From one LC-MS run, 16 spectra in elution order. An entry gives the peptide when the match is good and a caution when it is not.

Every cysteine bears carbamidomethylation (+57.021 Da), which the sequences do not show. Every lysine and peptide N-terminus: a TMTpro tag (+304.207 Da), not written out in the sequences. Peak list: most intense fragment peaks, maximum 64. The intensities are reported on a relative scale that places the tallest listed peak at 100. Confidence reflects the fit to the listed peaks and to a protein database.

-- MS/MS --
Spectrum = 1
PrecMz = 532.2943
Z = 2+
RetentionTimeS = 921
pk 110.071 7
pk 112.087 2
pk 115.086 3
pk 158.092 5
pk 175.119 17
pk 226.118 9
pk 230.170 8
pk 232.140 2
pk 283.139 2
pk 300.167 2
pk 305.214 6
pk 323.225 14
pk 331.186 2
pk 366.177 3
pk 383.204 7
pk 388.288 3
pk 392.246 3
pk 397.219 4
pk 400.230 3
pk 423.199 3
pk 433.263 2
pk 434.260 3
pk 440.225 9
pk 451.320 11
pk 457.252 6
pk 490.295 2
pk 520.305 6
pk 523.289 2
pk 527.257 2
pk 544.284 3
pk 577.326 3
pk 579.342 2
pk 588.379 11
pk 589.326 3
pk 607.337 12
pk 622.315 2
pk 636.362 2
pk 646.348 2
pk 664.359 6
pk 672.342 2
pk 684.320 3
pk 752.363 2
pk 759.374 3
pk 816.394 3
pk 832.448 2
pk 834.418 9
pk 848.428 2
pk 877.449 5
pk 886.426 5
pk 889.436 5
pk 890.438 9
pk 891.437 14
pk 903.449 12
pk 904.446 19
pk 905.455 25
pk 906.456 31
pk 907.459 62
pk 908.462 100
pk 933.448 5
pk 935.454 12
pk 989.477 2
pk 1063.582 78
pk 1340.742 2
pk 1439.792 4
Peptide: SGAGSQPR, possible
Marked peaks:
mz,ion
175.12,y1
400.23,y3
544.28,y5
672.34,y7
392.25,b1
520.31,b3
577.33,b4
664.36,b5
158.09,y1-17
383.20,y3-17
527.26,y5-17
646.35,b5-18
636.36,a5
523.29,prec-18^2
1063.58,prec
112.09,immonium R-17
305.21,cleaved tag

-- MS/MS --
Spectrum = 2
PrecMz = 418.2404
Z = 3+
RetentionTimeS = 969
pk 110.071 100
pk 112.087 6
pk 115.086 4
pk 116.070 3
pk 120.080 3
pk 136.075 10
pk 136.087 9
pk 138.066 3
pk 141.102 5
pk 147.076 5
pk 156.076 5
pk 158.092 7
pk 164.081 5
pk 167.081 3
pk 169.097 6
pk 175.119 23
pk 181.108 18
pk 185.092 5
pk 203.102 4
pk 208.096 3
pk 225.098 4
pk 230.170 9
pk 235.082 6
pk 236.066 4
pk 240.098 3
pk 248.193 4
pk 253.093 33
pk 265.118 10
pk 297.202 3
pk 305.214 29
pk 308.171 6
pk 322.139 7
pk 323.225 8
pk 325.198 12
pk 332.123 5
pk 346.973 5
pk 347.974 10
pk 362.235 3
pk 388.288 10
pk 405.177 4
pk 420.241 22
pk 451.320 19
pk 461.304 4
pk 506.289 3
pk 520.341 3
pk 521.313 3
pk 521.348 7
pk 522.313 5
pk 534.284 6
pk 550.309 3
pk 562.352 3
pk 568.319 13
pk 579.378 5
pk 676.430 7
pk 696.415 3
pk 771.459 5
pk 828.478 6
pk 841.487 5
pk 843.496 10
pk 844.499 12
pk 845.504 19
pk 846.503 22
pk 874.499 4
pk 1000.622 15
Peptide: unidentified

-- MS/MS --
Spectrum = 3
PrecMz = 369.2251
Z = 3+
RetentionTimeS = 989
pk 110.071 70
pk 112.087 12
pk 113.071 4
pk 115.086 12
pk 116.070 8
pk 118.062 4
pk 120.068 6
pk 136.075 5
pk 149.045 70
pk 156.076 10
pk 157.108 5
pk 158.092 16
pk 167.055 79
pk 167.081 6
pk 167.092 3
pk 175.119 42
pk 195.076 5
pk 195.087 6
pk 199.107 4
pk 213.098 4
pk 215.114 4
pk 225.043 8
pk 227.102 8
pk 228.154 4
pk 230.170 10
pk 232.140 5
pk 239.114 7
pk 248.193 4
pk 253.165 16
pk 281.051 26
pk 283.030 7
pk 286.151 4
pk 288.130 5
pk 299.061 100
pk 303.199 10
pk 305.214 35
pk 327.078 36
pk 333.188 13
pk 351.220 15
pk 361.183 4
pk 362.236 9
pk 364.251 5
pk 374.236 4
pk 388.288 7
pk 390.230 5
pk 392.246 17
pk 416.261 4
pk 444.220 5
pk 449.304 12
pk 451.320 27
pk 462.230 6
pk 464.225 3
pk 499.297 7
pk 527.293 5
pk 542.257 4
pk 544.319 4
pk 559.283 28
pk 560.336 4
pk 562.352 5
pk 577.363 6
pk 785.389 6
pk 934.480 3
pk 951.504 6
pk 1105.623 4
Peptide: no confident match

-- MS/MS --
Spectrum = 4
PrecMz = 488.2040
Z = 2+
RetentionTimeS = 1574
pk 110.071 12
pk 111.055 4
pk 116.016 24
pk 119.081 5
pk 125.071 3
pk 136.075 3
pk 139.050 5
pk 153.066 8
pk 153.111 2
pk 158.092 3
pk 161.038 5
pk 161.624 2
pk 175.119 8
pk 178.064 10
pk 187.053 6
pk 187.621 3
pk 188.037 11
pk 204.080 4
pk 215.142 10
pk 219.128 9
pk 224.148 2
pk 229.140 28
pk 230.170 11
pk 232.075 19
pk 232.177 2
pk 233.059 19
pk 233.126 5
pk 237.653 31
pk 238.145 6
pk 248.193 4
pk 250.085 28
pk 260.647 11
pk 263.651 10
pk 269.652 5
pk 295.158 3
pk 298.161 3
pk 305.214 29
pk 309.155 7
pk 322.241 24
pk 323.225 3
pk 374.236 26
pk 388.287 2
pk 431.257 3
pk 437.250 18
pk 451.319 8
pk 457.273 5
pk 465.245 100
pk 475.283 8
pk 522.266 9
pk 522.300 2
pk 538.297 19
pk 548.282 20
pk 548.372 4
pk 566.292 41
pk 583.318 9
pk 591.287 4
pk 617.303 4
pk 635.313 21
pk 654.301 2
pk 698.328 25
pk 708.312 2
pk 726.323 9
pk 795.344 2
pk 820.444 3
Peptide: no reliable match

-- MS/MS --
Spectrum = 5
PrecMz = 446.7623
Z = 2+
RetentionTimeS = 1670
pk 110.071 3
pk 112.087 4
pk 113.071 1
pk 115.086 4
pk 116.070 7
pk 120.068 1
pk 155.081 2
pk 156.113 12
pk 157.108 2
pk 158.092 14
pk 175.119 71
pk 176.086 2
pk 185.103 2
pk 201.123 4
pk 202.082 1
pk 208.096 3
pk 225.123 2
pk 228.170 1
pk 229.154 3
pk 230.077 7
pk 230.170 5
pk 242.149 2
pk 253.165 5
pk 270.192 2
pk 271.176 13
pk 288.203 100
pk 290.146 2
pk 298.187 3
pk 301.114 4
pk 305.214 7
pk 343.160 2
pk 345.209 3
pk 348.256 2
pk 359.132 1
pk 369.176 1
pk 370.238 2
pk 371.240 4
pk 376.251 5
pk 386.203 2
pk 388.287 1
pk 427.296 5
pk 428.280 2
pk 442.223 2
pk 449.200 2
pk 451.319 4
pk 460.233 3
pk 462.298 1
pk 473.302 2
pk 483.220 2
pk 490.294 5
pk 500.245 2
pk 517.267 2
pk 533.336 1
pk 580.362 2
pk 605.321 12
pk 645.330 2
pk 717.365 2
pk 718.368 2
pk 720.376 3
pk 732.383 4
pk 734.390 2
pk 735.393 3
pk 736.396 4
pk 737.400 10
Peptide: no peptide assigned

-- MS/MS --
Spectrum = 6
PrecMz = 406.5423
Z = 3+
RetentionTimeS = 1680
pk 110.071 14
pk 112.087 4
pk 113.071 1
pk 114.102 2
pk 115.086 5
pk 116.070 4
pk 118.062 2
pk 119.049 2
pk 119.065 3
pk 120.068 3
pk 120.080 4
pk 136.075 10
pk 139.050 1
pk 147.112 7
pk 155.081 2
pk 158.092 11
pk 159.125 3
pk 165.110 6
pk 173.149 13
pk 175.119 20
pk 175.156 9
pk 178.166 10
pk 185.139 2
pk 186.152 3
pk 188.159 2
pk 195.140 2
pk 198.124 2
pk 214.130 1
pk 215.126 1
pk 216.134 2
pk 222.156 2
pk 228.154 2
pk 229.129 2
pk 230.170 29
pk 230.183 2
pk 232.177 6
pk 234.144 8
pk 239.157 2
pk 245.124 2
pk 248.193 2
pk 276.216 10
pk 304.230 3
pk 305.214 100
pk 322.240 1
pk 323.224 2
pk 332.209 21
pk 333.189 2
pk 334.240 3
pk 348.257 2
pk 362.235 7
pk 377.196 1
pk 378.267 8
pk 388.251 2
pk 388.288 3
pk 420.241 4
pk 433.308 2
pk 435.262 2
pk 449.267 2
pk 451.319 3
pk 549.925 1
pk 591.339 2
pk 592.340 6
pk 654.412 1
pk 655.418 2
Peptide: no confident match

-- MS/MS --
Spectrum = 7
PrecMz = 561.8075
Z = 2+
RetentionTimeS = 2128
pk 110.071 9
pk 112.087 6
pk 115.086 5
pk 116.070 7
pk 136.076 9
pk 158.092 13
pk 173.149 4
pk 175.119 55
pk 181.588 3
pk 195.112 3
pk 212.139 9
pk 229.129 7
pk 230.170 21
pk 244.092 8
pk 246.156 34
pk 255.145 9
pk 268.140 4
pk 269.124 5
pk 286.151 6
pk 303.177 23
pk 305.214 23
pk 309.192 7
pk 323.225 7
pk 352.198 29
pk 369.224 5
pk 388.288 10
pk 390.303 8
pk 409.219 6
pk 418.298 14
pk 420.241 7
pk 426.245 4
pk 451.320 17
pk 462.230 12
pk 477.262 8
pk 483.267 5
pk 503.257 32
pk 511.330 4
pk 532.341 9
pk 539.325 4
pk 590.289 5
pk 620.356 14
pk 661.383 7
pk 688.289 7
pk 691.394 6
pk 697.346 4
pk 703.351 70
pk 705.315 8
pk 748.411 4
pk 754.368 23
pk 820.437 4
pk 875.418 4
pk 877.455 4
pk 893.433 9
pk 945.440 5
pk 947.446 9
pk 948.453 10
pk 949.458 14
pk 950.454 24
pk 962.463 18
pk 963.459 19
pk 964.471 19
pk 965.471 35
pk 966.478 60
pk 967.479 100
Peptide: LNESEAR, likely
Marked peaks:
mz,ion
175.12,y1
246.16,y2
462.23,y4
705.32,y6
418.30,b1
532.34,b2
661.38,b3
748.41,b4
877.46,b5
158.09,y1-17
229.13,y2-17
688.29,y6-17
390.30,a1
112.09,immonium R-17
305.21,cleaved tag
Further peaks fit a co-eluting peptide: DGYGGPPR/2 at m/z 561.80, with y3 369.22, y4 426.25, b2 477.26, y5 483.27, b4 697.35, y7 703.35, b5 754.37

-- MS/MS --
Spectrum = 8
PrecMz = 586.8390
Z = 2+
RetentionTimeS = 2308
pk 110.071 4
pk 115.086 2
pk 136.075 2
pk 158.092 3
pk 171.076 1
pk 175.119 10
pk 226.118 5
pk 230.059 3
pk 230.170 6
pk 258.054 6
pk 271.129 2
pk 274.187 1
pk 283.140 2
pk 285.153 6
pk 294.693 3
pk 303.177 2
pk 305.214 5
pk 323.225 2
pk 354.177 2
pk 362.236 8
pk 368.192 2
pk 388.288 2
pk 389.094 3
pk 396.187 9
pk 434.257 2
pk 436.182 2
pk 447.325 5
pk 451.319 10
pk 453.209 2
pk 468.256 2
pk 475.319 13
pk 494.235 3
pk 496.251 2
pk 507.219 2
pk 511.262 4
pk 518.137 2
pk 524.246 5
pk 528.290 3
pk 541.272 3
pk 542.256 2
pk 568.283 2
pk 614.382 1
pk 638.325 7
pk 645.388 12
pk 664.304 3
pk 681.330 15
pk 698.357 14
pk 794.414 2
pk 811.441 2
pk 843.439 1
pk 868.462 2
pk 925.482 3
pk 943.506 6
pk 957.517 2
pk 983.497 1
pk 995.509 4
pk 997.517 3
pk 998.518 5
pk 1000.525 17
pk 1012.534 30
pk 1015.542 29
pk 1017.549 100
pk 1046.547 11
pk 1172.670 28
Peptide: unidentified

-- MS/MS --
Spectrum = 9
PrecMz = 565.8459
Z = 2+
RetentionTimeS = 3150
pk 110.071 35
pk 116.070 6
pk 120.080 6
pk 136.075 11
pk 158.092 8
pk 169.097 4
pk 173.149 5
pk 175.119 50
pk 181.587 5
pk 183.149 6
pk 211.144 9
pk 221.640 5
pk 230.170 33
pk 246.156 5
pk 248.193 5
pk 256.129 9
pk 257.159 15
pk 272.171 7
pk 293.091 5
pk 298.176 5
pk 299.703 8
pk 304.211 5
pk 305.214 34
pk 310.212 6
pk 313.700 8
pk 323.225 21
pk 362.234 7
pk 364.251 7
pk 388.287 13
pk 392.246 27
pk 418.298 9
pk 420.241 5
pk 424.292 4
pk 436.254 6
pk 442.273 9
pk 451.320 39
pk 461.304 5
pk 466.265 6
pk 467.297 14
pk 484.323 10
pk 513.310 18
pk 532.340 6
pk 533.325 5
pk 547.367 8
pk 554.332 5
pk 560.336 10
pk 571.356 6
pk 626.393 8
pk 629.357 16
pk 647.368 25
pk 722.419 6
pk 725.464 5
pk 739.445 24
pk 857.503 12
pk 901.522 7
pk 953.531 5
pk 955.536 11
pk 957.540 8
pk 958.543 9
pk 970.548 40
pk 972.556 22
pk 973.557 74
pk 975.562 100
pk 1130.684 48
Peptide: SPASPLVR, likely
Marked peaks:
mz,ion
175.12,y1
484.32,y4
571.36,y5
739.45,y7
392.25,b1
560.34,b3
647.37,b4
857.50,b6
158.09,y1-17
257.16,y2-17
467.30,y4-17
554.33,y5-17
722.42,y7-17
629.36,b4-18
364.25,a1
461.30,a2
532.34,a3
1130.68,prec
256.13,int(PAS)
298.18,int(SPL)
310.21,int(PLV)
466.27,int(PASPL)
305.21,cleaved tag

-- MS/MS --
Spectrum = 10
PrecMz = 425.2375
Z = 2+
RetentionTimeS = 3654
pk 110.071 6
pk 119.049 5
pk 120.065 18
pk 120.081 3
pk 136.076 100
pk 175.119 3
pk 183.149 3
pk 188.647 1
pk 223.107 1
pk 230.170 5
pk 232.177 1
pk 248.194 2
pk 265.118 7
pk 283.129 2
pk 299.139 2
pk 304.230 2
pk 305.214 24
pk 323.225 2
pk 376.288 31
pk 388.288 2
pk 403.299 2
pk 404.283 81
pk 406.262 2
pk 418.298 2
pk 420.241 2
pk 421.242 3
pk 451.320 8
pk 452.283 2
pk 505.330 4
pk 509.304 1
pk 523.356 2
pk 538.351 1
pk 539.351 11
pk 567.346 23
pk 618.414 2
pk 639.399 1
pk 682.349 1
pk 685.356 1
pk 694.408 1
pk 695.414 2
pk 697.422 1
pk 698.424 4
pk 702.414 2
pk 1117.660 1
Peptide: no peptide assigned

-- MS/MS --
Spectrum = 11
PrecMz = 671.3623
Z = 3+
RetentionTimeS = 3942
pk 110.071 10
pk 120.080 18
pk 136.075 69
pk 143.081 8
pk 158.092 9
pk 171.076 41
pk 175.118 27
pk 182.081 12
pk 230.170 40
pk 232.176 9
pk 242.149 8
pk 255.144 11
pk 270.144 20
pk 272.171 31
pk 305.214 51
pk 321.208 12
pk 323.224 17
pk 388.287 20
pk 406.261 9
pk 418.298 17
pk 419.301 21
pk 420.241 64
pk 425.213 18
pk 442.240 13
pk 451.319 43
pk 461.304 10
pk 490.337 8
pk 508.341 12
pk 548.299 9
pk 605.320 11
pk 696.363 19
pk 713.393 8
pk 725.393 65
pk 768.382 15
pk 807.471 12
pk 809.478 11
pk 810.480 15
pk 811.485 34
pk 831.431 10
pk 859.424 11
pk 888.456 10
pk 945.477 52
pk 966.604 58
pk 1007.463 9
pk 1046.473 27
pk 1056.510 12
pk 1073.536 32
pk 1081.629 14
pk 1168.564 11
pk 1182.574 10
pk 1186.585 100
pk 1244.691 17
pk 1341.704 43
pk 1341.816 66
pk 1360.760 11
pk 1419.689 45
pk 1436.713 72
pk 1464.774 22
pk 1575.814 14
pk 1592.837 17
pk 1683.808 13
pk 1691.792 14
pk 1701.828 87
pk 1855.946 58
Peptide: no reliable match

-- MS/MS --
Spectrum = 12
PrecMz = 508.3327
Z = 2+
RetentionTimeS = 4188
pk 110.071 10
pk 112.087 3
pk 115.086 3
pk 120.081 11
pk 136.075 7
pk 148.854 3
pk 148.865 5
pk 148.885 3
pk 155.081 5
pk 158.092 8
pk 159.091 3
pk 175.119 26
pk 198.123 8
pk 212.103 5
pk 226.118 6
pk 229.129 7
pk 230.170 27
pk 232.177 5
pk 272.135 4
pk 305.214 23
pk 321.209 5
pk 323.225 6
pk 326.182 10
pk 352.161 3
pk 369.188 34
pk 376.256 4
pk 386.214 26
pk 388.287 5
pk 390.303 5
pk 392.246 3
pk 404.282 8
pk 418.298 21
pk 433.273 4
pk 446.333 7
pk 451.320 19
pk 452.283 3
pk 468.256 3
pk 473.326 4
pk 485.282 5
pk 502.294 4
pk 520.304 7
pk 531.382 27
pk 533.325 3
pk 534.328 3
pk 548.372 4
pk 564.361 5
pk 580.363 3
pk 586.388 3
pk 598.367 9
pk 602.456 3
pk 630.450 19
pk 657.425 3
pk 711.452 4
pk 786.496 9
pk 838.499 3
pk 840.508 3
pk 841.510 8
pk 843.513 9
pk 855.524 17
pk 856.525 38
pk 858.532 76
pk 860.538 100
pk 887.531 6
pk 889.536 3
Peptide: LLVPGGR, unlikely
Marked peaks:
mz,ion
175.12,y1
386.21,y4
485.28,y5
598.37,y6
418.30,b1
531.38,b2
630.45,b3
158.09,y1-17
272.14,y3-17
369.19,y4-17
468.26,y5-17
390.30,a1
602.46,a3
212.10,int(PGG)
112.09,immonium R-17
305.21,cleaved tag

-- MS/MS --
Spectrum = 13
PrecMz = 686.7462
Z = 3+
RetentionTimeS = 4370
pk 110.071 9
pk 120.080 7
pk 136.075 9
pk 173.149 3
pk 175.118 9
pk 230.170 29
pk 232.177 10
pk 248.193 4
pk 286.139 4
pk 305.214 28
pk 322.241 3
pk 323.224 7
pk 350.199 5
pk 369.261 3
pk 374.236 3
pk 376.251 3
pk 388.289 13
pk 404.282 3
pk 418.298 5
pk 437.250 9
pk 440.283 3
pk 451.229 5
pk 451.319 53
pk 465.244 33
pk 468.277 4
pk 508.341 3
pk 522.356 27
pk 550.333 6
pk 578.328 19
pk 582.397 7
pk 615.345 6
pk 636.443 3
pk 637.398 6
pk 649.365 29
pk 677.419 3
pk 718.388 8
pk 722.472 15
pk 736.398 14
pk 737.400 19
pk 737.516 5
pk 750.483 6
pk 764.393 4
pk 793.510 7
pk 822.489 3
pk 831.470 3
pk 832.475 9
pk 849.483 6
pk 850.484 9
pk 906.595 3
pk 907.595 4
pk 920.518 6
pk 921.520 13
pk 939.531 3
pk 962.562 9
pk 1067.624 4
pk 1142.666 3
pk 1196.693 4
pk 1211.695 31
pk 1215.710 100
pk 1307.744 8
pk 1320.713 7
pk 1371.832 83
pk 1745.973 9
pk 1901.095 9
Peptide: no confident match
Seems to contain ions of: CLASIAK/2 at m/z 685.92, with y1 451.32, y2 522.36, b2 578.33, b3 649.37, y4 722.47, b4 736.40, y5 793.51, b5 849.48, y6 906.60, b6 920.52

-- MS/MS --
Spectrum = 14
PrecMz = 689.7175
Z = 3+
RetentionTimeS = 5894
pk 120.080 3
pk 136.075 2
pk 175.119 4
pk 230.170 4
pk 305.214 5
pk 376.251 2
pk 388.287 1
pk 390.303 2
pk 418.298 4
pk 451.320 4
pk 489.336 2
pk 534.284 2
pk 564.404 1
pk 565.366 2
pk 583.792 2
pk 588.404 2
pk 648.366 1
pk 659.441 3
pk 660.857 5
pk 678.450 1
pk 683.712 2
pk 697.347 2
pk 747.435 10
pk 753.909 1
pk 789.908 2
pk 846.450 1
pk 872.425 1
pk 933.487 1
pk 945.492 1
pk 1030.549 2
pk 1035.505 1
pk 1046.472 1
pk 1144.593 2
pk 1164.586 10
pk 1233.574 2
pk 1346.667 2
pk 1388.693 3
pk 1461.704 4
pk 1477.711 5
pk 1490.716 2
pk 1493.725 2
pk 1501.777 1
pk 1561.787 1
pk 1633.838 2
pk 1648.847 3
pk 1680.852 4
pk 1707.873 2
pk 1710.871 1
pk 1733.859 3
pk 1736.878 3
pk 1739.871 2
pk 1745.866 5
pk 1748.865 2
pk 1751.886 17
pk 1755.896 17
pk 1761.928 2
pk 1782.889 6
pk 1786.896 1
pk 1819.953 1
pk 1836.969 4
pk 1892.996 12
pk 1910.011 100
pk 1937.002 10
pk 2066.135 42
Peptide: unknown

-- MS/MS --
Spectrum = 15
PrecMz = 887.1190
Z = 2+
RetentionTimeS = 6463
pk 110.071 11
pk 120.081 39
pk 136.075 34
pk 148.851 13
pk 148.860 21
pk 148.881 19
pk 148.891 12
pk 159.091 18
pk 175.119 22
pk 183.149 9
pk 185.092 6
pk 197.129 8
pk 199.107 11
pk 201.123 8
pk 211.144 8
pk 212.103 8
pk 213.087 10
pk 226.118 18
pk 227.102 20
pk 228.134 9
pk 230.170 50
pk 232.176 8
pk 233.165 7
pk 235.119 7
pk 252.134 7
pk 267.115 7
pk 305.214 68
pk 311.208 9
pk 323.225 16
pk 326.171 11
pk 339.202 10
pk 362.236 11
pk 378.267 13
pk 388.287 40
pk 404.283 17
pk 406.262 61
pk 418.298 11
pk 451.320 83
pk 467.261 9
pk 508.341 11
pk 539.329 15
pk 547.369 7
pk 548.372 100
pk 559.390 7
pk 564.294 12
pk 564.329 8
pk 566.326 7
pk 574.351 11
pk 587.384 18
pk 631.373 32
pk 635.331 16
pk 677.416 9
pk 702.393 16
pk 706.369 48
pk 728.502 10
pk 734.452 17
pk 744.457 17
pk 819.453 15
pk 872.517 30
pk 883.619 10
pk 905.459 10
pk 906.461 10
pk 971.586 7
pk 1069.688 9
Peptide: no reliable match

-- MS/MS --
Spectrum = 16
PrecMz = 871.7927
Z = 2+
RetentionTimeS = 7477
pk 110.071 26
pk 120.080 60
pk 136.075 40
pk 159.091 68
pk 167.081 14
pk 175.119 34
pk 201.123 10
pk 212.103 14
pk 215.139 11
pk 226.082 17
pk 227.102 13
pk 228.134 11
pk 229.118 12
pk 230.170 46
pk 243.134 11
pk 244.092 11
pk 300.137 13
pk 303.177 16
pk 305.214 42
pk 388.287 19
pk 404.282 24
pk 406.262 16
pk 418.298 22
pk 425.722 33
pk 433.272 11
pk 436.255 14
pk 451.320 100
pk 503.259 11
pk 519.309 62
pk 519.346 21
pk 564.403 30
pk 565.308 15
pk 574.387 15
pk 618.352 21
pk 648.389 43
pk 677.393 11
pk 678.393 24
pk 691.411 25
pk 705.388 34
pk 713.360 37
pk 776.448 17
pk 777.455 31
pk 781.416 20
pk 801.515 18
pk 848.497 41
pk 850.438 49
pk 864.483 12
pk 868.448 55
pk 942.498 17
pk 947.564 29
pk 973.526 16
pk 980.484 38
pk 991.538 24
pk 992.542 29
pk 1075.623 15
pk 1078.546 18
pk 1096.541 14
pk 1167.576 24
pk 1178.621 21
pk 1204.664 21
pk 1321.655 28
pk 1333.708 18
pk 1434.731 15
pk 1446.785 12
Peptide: no peptide assigned
Seems to contain ions of: QGQYSPMAIEEQVAVIYAGVR/3 at m/z 871.79, with y1 175.12, y5 565.31, b3 618.35, y6 678.39, b4 781.42, y8 848.50, b5 868.45, y9 947.56, y10 1075.62, b7 1096.54, b8 1167.58, y11 1204.66, y12 1333.71

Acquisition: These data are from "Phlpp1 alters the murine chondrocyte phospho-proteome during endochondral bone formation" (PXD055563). Taxon: Mus musculus. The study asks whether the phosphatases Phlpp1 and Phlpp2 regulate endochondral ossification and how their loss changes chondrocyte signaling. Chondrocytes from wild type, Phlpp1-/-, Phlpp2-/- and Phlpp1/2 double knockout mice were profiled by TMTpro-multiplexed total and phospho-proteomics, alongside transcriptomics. The proteins were cleaved with trypsin. The instrument used was Orbitrap Fusion Lumos.